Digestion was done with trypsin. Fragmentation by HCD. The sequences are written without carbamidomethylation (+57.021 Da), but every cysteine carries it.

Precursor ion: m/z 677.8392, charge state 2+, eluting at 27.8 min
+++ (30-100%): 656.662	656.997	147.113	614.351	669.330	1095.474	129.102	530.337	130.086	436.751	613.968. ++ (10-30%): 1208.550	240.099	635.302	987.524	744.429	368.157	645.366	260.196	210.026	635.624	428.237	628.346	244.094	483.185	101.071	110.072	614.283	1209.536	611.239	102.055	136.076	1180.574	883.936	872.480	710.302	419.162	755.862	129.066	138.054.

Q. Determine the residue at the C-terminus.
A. K (lysine).

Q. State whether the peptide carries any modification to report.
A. Reportable modification: yes; cyclisation to pyroglutamate on the N-terminus.

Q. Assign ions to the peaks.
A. 147.113 y1, 260.196 y2, 530.337 y4, 645.366 y5, 744.429 y6, 872.480 y7, 436.751 y7++, 987.524 y8, 240.099 b2, 368.157 b3, 483.185 b4, 611.239 b5, 710.302 b6, 1095.474 b9, 1208.550 b10, 129.102 y1-H2O, 130.086 y1-NH3, 628.346 y5-NH3, 428.237 y7-NH3++, 1180.574 a10, 669.330 precursor-NH3++, 244.094 int(QD), 101.071 immonium Q

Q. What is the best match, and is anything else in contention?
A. (pyro)-QQQDQVDRNIK
Posterior probability: 0.99

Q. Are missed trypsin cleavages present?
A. 1 (after R8).

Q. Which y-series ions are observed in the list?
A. y1, y2, y4, y5, y6, y7 and y8.